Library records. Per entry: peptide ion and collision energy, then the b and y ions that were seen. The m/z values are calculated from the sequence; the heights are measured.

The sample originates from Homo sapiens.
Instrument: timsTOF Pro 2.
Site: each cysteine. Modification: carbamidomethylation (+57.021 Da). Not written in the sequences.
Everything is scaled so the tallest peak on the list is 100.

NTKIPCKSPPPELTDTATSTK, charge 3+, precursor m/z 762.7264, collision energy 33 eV
216.098: 100 = b2
344.193: 71 = b3
436.240: 78 = y4
457.277: 90 = b4
513.774: 84 = b9^2
582.293: 72 = y11^2
608.325: 60 = y6
630.820: 46 = y12^2
679.346: 43 = y13^2
723.352: 55 = y7
731.890: 52 = b13^2
824.400: 69 = y8
839.927: 71 = b15^2
842.455: 58 = b7
915.451: 80 = y17^2
929.487: 73 = b8
937.484: 22 = y9
971.993: 56 = y18^2
1163.579: 52 = y11
1260.632: 29 = y12
1357.685: 54 = y13

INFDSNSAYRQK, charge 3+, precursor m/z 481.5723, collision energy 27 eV
431.272: 32 = y3
433.728: 27 = y7^2
477.244: 30 = y8^2
534.757: 37 = y9^2
594.336: 23 = y4
608.291: 100 = y10^2
665.313: 32 = y11^2
665.373: 31 = y5
752.405: 32 = y6
866.448: 29 = y7
953.480: 15 = y8
1068.507: 50 = y9

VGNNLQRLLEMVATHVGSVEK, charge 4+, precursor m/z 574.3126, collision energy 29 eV
385.183: 49 = b4
391.717: 55 = b7^2
448.259: 60 = b8^2
462.256: 86 = y4
498.267: 91 = b5
519.277: 49 = y5
579.303: 68 = y11^2
618.346: 57 = y6
634.843: 39 = b11^2
643.824: 92 = y12^2
700.366: 100 = y13^2
755.405: 84 = y7
770.419: 49 = b14^2
838.949: 57 = b15^2
856.452: 41 = y8
895.511: 90 = b8
927.489: 33 = y9
955.530: 72 = y17^2
960.510: 43 = b18^2
1008.595: 57 = b9
1010.044: 89 = b19^2
1012.552: 54 = y18^2
1026.558: 45 = y10
1137.637: 27 = b10
1157.598: 45 = y11
1268.678: 83 = b11

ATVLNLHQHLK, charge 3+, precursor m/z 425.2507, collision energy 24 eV
260.197: 29 = y2
388.232: 39 = y6^2
499.287: 36 = b5
501.796: 100 = y8^2
525.314: 32 = y4
551.330: 43 = y9^2
564.320: 14 = b10^2
601.854: 32 = y10^2
662.373: 42 = y5
775.457: 36 = y6
889.500: 20 = y7
1002.584: 21 = y8

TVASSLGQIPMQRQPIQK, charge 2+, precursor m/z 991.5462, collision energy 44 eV
485.308: 38 = y4
559.309: 100 = b6
744.389: 12 = b8
769.468: 29 = y6
857.473: 62 = b9
1085.566: 23 = b11
1125.620: 32 = y9
1238.704: 50 = y10

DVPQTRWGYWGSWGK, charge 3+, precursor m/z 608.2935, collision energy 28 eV
390.214: 56 = y3
534.267: 70 = y5
641.809: 90 = y10^2
692.333: 41 = y11^2
720.346: 7 = y6
756.363: 55 = y12^2
804.889: 100 = y13^2
810.373: 70 = b13^2
940.431: 49 = y8

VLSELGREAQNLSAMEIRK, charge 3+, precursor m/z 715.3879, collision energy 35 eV
300.192: 54 = b3
416.298: 68 = y3
417.729: 80 = y7^2
429.234: 48 = b4
542.293: 70 = b10^2
542.318: 31 = b5
545.341: 99 = y4
599.315: 100 = b11^2
630.840: 88 = y11^2
655.857: 62 = b12^2
676.381: 46 = y5
699.373: 43 = b13^2
747.418: 43 = y6
801.923: 78 = y14^2
834.450: 58 = y7
858.465: 44 = y15^2
884.484: 41 = b8
922.986: 70 = y16^2
947.534: 65 = y8
955.521: 33 = b9
966.502: 44 = y17^2
1023.044: 63 = y18^2
1083.579: 14 = b10
1197.622: 6 = b11
1310.706: 29 = b12

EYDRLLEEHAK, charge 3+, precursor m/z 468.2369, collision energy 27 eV
355.209: 69 = y3
460.230: 54 = b7^2
484.251: 72 = y4
498.285: 73 = y8^2
555.799: 100 = y9^2
564.241: 34 = b4
613.294: 93 = y5
637.330: 81 = y10^2
677.325: 38 = b5
726.378: 35 = y6
790.409: 17 = b6
839.462: 49 = y7
919.452: 40 = b7
1048.495: 28 = b8

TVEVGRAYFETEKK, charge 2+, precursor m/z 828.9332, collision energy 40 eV
429.234: 79 = b4
486.256: 100 = b5
505.298: 91 = y4
634.341: 47 = y5
1023.526: 62 = b9
1152.568: 60 = b10
1253.616: 48 = b11
1382.659: 11 = b12
1510.754: 11 = b13

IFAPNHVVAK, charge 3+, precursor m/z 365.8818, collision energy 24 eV
317.218: 74 = y3
382.724: 61 = y7^2
416.287: 42 = y4
553.346: 44 = y5
667.389: 22 = y6
764.441: 100 = y7
779.420: 47 = b7
835.478: 37 = y8

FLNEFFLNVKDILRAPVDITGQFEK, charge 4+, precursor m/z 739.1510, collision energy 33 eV
261.160: 63 = b2
375.203: 47 = b3
504.245: 39 = b4
608.304: 18 = y5
651.314: 38 = b5
709.352: 13 = y6
740.895: 100 = b12^2
822.436: 42 = y7
915.510: 40 = y16^2
965.044: 47 = y17^2
1022.065: 58 = y18^2
1036.531: 47 = y9
1078.607: 46 = y19^2
1152.141: 30 = y20^2

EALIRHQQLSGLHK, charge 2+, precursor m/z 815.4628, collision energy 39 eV
454.277: 100 = y4
541.309: 55 = y5
720.415: 59 = b6
1089.616: 40 = b9
1176.648: 67 = b10
1346.754: 52 = b12